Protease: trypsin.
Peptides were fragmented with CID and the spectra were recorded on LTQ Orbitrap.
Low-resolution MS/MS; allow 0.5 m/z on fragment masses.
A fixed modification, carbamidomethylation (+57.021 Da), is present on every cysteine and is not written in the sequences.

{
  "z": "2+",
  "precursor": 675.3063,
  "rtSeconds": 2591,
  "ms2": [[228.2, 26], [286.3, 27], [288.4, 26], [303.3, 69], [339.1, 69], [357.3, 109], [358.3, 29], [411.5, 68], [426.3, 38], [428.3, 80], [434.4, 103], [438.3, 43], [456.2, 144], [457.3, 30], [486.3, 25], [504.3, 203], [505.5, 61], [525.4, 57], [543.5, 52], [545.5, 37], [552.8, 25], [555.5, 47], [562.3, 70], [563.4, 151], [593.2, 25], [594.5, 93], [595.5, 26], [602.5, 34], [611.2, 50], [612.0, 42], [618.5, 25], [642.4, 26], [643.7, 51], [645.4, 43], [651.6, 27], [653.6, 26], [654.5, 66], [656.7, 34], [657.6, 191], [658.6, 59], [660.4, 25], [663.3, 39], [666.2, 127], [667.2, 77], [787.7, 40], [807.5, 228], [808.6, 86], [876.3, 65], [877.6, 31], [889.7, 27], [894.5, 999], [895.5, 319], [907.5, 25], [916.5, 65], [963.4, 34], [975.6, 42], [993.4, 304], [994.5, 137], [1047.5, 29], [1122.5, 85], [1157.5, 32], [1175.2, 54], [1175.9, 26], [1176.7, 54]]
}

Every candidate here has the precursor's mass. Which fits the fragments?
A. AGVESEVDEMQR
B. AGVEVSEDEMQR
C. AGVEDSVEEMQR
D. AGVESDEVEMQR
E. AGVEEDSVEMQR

Option B. Match counts for b and y ions: 12 for A, 16 for B, 13 for C, 12 for D and 13 for E.

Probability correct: 0.99
What each peak is: y2 = 303.3; y3 = 434.4; y4 = 563.4; y6 = 807.5; y7 = 894.5; y8 = 993.4; y9 = 1122.5; b3 = 228.2; b4 = 357.3; b5 = 456.2; b9 = 916.5; b10 = 1047.5; y2-NH3 = 286.3; y5-H2O = 660.4; b5-H2O = 438.3; b6-H2O = 525.4; b7-H2O = 654.5; b11-H2O = 1157.5; a5 = 428.3; precursor-H2O++ = 666.2; b4 M+1 = 358.3; b5 M+1 = 457.3; y6 M+1 = 808.6; y7 M+1 = 895.5; y8 M+1 = 994.5